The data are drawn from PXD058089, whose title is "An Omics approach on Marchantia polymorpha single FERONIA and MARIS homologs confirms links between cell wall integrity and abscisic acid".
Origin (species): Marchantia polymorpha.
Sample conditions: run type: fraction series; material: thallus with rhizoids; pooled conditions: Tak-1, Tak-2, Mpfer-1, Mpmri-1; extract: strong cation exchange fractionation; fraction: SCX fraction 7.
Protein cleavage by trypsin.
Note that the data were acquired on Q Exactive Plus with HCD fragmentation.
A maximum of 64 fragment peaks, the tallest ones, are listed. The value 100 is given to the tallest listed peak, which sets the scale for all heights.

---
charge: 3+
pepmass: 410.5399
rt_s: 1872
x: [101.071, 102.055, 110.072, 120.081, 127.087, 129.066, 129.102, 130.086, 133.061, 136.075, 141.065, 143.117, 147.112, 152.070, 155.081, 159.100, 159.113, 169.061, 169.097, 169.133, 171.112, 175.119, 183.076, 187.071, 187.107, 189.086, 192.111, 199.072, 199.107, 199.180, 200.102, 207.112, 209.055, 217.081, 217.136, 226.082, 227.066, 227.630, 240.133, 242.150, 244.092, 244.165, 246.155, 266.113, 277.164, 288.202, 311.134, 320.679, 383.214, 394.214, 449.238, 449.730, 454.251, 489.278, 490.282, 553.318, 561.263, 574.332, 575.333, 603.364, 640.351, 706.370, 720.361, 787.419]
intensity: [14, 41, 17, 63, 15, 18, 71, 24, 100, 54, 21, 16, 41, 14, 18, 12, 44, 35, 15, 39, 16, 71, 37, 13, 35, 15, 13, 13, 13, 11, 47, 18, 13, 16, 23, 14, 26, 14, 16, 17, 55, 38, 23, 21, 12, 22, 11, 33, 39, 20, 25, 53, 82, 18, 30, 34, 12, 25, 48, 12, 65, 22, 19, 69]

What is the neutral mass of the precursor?
1228.598 Da; that is (m/z − 1.00728) times 3.

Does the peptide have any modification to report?
No.

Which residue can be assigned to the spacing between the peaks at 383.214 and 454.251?
Observed 71.037, residue mass 71.037, matched to alanine (A).

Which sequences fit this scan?
1) DQAQFSVAHAR [0.99]

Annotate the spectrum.
454.251 y(4); 175.119 y(1); 787.419 y(7); 640.351 y(6); 120.081 immonium F; 244.092 b(2); 449.730 y(8)-NH3(2+); 383.214 y(3); 553.318 y(5); 320.679 y(6)(2+); 227.066 b(2)-NH3; 449.238 y(8)-H2O(2+); 246.155 y(2); 394.214 y(7)(2+); 110.072 immonium H; 226.082 b(2)-H2O; 101.071 immonium Q; 227.630 y(4)(2+); 192.111 y(3)(2+); 277.164 y(5)(2+)

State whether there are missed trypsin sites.
Zero missed sites.